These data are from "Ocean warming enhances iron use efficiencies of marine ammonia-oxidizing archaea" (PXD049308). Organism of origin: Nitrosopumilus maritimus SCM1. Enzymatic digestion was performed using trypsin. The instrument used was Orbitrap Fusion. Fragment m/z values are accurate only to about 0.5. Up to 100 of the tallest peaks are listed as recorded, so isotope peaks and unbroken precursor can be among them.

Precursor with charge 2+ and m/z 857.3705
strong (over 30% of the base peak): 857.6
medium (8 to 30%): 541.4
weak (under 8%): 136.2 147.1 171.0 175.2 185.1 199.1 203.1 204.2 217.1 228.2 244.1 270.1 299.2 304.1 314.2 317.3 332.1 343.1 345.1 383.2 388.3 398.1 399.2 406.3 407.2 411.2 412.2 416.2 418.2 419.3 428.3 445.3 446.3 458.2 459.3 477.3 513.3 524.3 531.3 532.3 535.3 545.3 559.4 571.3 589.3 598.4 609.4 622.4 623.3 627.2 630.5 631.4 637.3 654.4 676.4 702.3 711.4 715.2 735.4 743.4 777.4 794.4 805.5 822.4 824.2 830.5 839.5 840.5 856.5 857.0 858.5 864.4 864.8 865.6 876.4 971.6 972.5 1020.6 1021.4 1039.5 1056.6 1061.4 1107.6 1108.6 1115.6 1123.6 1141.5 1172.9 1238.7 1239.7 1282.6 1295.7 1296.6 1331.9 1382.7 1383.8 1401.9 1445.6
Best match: DSESGMSGVEISEQMK [confident, 99%]
Share of listed intensity explained: 18%; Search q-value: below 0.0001; Protein match: Transcriptional regulator (Nmar_1497, A9A4T9); Taxon: Nitrosopumilus maritimus; Order not fixed by the main ion series: D1-S2, G8-V9, Q14-M15
Fragment ions: 147.1 is y1; 175.2 is a2; 185.1 is b2-H2O; 203.1 is b2; 304.1 is a3; 314.2 is b3-H2O; 332.1 is b3; 388.3 is y3-H2O; 406.3 is y3; 419.3 is b4; 458.2 is b5-H2O; 535.3 is y4; 589.3 is b6-H2O; 622.4 is y5; 623.3 is y5 isotope; 676.4 is b7-H2O; 735.4 is y6; 864.4 is y7; 1020.6 is y9; 1021.4 is y9 isotope; 1107.6 is y10; 1108.6 is y10 isotope; 1238.7 is y11; 1239.7 is y11 isotope; 1295.7 is y12; 1296.6 is y12 isotope; 1382.7 is y13; 1383.8 is y13 isotope